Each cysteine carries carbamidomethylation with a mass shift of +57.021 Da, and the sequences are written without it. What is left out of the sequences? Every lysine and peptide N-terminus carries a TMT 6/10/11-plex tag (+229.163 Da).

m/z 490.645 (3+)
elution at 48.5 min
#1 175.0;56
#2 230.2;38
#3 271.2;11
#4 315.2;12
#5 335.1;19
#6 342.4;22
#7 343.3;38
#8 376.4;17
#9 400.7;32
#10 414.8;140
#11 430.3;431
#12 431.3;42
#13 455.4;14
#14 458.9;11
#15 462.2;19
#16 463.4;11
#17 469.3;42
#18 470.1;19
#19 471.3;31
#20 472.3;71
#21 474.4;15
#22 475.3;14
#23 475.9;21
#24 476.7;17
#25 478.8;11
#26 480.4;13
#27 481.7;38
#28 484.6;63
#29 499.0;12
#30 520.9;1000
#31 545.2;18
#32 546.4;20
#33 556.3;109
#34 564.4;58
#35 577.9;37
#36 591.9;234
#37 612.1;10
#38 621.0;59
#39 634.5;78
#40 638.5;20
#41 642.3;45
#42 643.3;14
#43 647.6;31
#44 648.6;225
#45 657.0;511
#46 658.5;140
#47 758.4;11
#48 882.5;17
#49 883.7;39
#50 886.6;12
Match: LQKPN[Deamidated]AAIR
ID confidence: near certain
Other contenders: none found
Mods: deamidation on N5
Molecular formula: C60[13C]8H118N16[15N]2O17
Calculated monoisotopic mass: 1468.9131 Da
Explained intensity: 63%
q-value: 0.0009
Measured neutral mass: 1468.913 Da
What each peak is:
175.0  y(1)
343.3  b(1)
414.8  b(3) 2+
430.3  y(4)
431.3  y(4) isotope
471.3  b(2)
484.6  precursor-H2O 3+
520.9  b(5) 2+
556.3  b(6) 2+
564.4  y(8) 2+
591.9  b(7) 2+
642.3  y(6)
643.3  y(6) isotope
648.6  b(8) 2+

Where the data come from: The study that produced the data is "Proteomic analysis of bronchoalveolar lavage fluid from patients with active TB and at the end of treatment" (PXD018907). This sample is of Homo sapiens origin. Conditions of this sample: material: bronchoalveolar lavage fluid supernatant; mixed groups: active TB pretreatment and end of treatment in one TMT set; extract: albumin and IgG depleted, C18 StageTip fractionated peptides; fraction: fraction 6. Enzyme used for proteolysis: trypsin. Note that the data were acquired on Orbitrap Fusion Lumos with CID fragmentation. Fragment masses are of low resolution, good to about 0.5 m/z.